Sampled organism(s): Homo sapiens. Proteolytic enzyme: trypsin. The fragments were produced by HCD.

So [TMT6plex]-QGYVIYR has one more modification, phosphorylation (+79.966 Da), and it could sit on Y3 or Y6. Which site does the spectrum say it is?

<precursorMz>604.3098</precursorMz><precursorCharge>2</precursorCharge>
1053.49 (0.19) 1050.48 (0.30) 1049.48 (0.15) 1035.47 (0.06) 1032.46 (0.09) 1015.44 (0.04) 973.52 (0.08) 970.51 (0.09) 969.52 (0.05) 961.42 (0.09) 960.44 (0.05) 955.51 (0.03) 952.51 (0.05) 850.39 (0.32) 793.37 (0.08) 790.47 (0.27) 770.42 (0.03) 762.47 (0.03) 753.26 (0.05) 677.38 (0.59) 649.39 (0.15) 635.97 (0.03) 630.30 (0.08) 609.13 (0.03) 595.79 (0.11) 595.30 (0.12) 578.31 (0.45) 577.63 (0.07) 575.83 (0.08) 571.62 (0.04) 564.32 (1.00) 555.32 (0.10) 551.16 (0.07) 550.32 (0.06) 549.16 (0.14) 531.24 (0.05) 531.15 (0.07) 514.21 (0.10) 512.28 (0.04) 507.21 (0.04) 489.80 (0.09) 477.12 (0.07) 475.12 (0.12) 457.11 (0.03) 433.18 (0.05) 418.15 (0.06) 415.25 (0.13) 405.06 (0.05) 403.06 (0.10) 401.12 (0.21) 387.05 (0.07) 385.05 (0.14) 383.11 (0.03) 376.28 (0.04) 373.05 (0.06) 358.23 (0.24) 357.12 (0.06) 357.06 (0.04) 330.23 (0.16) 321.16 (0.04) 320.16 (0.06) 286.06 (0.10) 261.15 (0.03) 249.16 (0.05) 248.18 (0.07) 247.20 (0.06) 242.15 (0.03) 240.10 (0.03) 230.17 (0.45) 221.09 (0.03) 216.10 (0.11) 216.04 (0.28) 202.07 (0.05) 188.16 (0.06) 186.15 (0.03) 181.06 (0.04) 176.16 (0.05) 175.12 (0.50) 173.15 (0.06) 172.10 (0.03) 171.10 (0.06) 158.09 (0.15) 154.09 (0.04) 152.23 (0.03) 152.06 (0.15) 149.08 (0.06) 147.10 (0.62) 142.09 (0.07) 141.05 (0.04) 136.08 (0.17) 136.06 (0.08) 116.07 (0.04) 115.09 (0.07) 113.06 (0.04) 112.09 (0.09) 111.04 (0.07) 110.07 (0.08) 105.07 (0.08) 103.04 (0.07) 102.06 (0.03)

The site is Y6: [TMT6plex]-QGYVIY[Phospho]R. Y6 fits b3 at 578.31, b4 at 677.38 and b5 at 790.47; the alternative, Y3, fails to.

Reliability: 0.99
What each peak is:
y1	175.12
y2	418.15
y3	531.24
y4	630.30
y5	793.37
y6	850.39
b1	358.23
b2	415.25
b3	578.31
b4	677.38
b5	790.47
y1-NH3	158.09
y2-NH3	401.12
y3-NH3	514.21
a1	330.23
a3	550.32
a4	649.39
a5	762.47
precursor-H3PO4++	555.32
precursor-H2O++	595.30
precursor-NH3++	595.79
int GYV	320.16
immonium R-NH3	112.09
immonium Y	136.08
immonium Y(ph)	216.04
intact tag	230.17